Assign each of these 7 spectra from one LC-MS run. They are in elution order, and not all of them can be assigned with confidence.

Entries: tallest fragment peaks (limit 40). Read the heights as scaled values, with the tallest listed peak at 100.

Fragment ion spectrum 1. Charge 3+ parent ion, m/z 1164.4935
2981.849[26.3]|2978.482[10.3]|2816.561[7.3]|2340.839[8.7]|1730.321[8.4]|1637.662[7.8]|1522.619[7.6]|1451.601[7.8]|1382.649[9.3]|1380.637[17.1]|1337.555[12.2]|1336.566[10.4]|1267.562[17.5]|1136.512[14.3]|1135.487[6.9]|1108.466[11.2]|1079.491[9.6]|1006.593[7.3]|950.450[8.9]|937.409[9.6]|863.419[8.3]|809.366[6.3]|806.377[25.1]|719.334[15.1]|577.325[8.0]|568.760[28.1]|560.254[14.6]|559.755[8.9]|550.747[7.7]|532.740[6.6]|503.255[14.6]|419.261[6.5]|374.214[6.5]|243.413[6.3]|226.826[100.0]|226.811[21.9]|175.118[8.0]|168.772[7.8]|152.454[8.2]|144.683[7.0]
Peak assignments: 175.118 is y(1) +R, 374.214 is y(3) +QA, 503.255 is y(4) +E, 719.334 is y(6) +SE, 806.377 is y(7) +S, 937.409 is y(8) +M, 1108.466 is y(10) +GN, 1336.566 is y(13) +GGN, 1451.601 is y(14) +N[Deamidated], 1522.619 is y(15) +A, 1637.662 is y(16) +D, 419.261 is b(1) +[TMTpro]-N, 577.325 is b(3) +AS, 863.419 is b(6) +NDG, 950.450 is b(7) +S, 1079.491 is b(8) +E, 1136.512 is b(9) +G, 1267.562 is b(10) +M, 1380.637 is b(11) +L
Candidate: [TMTpro]-NASNDGSEGMLGAGTGMDAN[Deamidated]GGNGNMSSEEQAR [medium, 70%]; alternatively [TMTpro]-NASNDGSEGMLGAGTGMDANGGN[Deamidated]GNMSSEEQAR [very low, 25%]
The fragments leave the site open.

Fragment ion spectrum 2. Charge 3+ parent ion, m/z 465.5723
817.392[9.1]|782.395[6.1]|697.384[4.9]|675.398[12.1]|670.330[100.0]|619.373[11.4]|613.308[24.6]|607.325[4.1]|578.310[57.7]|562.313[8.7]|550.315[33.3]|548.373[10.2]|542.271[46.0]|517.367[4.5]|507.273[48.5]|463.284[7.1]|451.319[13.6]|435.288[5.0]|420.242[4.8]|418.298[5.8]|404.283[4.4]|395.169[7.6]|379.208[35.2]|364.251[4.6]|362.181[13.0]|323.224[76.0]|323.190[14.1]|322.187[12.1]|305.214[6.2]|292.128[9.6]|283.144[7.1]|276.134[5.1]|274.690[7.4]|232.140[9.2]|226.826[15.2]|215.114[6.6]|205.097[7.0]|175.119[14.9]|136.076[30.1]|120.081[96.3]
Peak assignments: 175.119 is y(1) +R, 232.140 is y(2) +G, 379.208 is y(3) +F, 542.271 is y(4) +Y, 613.308 is y(5) +A, 670.330 is y(6) +G, 817.392 is y(7) +F, 420.242 is b(1) +[TMTpro]-D, 507.273 is b(2) +S, 578.310 is b(3) +A, 782.395 is b(5) +FG, 215.114 is y(2)-NH3, 362.181 is y(3)-NH3, 550.315 is a(3), 205.097 is int FG, 276.134 is int AFG, 292.128 is int GAY, 120.081 is immonium F, 136.076 is immonium Y, 305.214 is cleaved tag
Candidate: [TMTpro]-DSAFGAYFGR [high, 99%]
Protein: Major outer membrane protein (Bd0427, Q6MQN4)
Specificity: one end was not made by the enzyme

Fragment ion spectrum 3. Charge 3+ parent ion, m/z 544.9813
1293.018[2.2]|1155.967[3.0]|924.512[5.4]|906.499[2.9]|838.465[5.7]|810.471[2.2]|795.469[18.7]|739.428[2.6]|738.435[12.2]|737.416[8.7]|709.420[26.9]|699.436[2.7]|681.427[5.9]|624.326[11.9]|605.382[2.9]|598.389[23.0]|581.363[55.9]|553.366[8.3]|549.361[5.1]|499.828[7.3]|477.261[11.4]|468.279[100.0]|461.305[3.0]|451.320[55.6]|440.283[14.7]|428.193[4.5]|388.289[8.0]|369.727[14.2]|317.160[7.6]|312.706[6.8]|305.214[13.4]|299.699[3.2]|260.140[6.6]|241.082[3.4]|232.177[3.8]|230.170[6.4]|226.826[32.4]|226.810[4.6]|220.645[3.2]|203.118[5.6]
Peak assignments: 451.320 is y(1) +K[TMTpro], 598.389 is y(2) +F, 299.699 is y(2)++, 681.427 is y(3) +T[Dehydrated], 369.727 is y(4)++ +G, 795.469 is y(5) +G, 924.512 is y(6) +E, 468.279 is b(1) +[TMTpro]-Y, 581.363 is b(2) +L, 709.420 is b(3) +Q, 838.465 is b(4) +E, 906.499 is y(6)-H2O, 440.283 is a(1), 553.366 is a(2), 810.471 is a(4), 305.214 is cleaved tag
Candidate: [TMTpro]-YLQEGGT[Dehydrated]FK[TMTpro] [medium, 80%]

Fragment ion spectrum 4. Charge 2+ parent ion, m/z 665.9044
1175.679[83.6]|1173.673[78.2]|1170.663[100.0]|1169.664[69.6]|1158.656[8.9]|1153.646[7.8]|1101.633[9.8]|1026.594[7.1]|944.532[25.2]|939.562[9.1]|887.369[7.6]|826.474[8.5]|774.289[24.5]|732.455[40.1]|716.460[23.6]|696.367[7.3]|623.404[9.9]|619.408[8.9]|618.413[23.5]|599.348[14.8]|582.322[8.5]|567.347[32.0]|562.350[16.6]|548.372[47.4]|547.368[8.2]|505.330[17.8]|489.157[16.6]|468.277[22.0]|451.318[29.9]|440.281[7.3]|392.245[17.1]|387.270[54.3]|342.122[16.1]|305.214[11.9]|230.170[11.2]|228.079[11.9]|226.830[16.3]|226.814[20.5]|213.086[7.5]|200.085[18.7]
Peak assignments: 387.270 is y(3) +VIR, 599.348 is y(5) +PD, 826.474 is y(7) +IN, 939.562 is y(8) +I, 392.245 is b(1) +[TMTpro]-S, 505.330 is b(2) +I, 618.413 is b(3) +I, 732.455 is b(4) +N, 944.532 is b(6) +PD, 582.322 is y(5)-NH3, 696.367 is y(6)-NH3, 305.214 is cleaved tag
Candidate: [TMTpro]-SIINPDVIR [high, 99%]
Protein: Uncharacterized protein (Bd3025, Q6MIX0)
Specificity: one end was not made by the enzyme

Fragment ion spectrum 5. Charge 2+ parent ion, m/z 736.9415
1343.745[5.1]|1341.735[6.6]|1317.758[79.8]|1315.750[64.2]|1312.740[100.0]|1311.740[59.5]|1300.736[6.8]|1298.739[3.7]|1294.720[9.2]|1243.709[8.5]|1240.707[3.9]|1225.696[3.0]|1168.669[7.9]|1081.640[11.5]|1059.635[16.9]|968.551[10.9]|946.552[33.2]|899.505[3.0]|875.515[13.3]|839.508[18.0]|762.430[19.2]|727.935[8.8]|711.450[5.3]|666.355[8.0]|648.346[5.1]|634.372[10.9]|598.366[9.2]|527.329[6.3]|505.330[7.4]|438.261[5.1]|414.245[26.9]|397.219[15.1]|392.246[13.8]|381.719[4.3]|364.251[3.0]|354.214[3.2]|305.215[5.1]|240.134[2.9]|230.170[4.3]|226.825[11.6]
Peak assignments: 414.245 is y(4), 527.329 is y(5) +I, 598.366 is y(6) +A, 711.450 is y(7) +L, 839.508 is y(8) +Q, 968.551 is y(9) +E, 1081.640 is y(10) +L, 392.246 is b(1) +[TMTpro]-S, 505.330 is b(2) +L, 634.372 is b(3) +E, 762.430 is b(4) +Q, 875.515 is b(5) +L, 946.552 is b(6) +A, 1059.635 is b(7) +I, 397.219 is y(4)-NH3, 364.251 is a(1), 727.935 is precursor-H2O++, 240.134 is int PAA, 305.215 is cleaved tag
Candidate: [TMTpro]-SLEQLAIPAAR [high, 99%]
Protein: Putative outer membrane protein (Bd3059, Q6MIT9)

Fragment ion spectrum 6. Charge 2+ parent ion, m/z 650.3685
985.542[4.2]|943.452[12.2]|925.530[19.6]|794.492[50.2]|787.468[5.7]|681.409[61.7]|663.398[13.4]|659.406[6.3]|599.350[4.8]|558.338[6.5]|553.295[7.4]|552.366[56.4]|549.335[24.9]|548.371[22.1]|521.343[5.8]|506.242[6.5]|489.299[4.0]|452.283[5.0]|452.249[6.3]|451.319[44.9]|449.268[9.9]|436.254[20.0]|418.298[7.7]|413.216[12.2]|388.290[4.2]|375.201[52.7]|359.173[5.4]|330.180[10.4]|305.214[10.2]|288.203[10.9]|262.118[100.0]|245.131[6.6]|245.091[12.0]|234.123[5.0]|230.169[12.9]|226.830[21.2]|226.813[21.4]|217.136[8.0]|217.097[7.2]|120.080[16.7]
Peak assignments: 451.319 is y(1) +K[TMTpro], 552.366 is y(2) +T, 681.409 is y(3) +E, 794.492 is y(4) +L, 925.530 is y(5) +M, 262.118 is b(2) +FN, 375.201 is b(3) +L, 506.242 is b(4) +M, 663.398 is y(3)-H2O, 245.091 is b(2)-NH3, 234.123 is a(2), 217.136 is int LM-CO, 245.131 is int LM, 359.173 is int NLM, 120.080 is immonium F, 305.214 is cleaved tag
Candidate: FNLMLETK[TMTpro] [high, 99%]

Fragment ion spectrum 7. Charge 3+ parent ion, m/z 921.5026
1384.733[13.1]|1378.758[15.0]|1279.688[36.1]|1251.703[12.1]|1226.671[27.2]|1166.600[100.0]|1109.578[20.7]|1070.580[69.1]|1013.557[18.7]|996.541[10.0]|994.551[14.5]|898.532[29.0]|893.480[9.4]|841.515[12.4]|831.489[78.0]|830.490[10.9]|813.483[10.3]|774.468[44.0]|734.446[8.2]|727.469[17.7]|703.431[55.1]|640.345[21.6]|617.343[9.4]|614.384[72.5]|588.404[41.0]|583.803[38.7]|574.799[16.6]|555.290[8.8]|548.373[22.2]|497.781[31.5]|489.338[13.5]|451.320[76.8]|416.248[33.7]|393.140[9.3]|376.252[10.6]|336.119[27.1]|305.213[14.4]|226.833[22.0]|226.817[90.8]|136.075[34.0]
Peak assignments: 451.320 is y(1) +K[TMTpro], 614.384 is y(2) +Y, 727.469 is y(3) +L, 841.515 is y(4) +N, 898.532 is y(5) +G, 1013.557 is y(6) +N[Deamidated], 1070.580 is y(7) +G, 1226.671 is y(9) +GV, 1384.733 is y(11) +SA, 376.252 is b(1) +[TMTpro]-A, 489.338 is b(2) +L, 588.404 is b(3) +V, 703.431 is b(4) +D, 774.468 is b(5) +A, 831.489 is b(6) +G, 994.551 is b(7) +Y, 1109.578 is b(8) +D, 1166.600 is b(9) +G, 1279.688 is b(10) +I, 1378.758 is b(11) +V, 996.541 is y(6)-NH3, 813.483 is b(6)-H2O, 336.119 is int GYD, 393.140 is int GYDG, 136.075 is immonium Y, 305.213 is cleaved tag
Candidate: [TMTpro]-ALVDAGYDGIVSAGVGN[Deamidated]GNLYK[TMTpro] [high, 98%]

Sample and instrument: Enzyme: trypsin. These spectra were measured on Orbitrap Fusion Lumos.